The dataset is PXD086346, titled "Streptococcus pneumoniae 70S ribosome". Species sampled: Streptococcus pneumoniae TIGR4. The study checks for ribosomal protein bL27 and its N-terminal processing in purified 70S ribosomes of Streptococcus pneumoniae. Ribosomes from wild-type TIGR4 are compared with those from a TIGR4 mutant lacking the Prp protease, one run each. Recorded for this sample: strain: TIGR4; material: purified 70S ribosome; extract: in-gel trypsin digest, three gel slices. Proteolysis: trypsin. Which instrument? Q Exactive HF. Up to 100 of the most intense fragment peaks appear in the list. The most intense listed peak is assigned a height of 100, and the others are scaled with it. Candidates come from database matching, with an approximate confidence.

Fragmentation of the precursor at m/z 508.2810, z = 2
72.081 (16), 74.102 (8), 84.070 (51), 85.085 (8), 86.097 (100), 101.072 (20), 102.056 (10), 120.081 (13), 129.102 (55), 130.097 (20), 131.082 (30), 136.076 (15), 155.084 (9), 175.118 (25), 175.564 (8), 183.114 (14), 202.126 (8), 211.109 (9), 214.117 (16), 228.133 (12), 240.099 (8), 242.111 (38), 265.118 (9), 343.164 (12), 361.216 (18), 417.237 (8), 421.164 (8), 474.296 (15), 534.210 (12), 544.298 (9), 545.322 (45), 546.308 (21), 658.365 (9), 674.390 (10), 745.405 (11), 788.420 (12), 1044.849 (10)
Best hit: LNDQALSVR (confident, 99%)
Molecular formula: C42H74N14O15; Precursor mass error: +1.6 ppm; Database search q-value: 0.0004; Protein match: UvrABC system protein A (uvrA, P63384); Stretches of unproven order: L1-N2, Q4-A5, S7-V8
Peaks accounted for: 72.08 immonium V, 86.10 immonium L/I, 101.07 immonium Q, 175.12 y1, 211.11 b2-NH3, 228.13 b2, 343.16 b3, 361.22 y3, 474.30 y4, 788.42 y7